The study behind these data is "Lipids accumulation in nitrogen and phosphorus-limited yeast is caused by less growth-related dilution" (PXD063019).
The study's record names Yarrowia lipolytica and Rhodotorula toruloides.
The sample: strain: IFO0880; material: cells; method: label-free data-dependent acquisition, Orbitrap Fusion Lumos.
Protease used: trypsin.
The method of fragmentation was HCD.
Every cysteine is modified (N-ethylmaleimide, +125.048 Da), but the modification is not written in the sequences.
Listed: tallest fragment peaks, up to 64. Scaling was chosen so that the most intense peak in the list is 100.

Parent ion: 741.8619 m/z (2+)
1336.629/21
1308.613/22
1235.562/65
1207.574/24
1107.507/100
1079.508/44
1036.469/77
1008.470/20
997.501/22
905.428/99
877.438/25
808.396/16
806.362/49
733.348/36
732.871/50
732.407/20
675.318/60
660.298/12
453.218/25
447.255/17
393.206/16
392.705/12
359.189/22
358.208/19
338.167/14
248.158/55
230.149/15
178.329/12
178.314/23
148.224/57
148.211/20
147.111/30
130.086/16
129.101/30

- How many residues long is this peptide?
  A total of 13 residues.

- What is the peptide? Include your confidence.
  RGAFQDMVMAQTK
ID confidence: almost certain, 99%

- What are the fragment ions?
  * 129.101 = y1-H2O+
* 130.086 = y1-NH3+
* 147.111 = y1+
* 230.149 = y2-H2O+
* 248.158 = y2+
* 338.167 = b6++
* 358.208 = y3-H2O+
* 359.189 = y3-NH3+
* 447.255 = y4+
* 453.218 = b8++
* 660.298 = b12-NH3++
* 675.318 = b6+
* 733.348 = prec-NH3++
* 806.362 = b7+
* 808.396 = y7+
* 877.438 = a8+
* 905.428 = b8+
* 1008.470 = a9+
* 1036.469 = b9+
* 1079.508 = a10+
* 1107.507 = b10+
* 1207.574 = a11+
* 1235.562 = b11+
* 1308.613 = y12-H2O+

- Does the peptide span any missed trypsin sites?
  The missed-cleavage count is 1, with no cut after R1.

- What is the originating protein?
  RHTO0S09e05138g1_1 (RHTO0S_09e05138g, A0A061BC52, Rhodotorula toruloides), residues 326 to 338 (shared; other genes: 2).

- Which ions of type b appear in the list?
  b6, b7, b8, b9, b10 and b11.